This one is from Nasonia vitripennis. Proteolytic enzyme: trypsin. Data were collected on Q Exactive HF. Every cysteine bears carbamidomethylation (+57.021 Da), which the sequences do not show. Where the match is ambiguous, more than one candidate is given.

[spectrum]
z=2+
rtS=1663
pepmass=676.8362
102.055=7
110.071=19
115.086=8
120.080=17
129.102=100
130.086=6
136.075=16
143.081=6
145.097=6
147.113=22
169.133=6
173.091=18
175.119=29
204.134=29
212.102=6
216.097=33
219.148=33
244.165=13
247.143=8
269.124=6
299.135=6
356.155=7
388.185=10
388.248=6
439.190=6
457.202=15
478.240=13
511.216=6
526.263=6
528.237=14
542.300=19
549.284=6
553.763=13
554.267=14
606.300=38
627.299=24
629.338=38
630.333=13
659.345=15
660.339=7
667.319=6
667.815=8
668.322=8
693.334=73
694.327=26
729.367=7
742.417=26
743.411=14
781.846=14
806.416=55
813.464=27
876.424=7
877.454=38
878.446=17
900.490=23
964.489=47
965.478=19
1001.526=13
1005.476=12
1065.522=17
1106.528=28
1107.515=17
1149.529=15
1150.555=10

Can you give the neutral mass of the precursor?
The m/z less the proton mass (1.00728), all multiplied by 2, is 1351.658 Da.

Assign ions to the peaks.
147.113 (y1); 204.134 (y2); 876.424 (y8); 1005.476 (y9); 1106.528 (y10); 553.763 (y10²⁺); 627.299 (y11²⁺); 247.143 (b2); 1149.529 (b10); 129.102 (y1-H2O); 130.086 (y1-NH3); 219.148 (a2); 668.322 (prec-NH3²⁺); 102.055 (imm(E)); 120.080 (imm(F)); 554.267 (y10²⁺ isotope)

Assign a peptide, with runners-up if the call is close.
VFTEGCRDALGK - highly likely, 95%
Apparently also in the isolation window: ATNTSALSGAGVM(+15.99)R, charge 2, m/z 676.34; its peaks: 173.091 (b2); 175.119 (y1); 388.185 (b4); 478.240 (y4); 549.284 (y5); 606.300 (y6); 693.334 (y7); 806.416 (y8); 877.454 (y9); 964.489 (y10)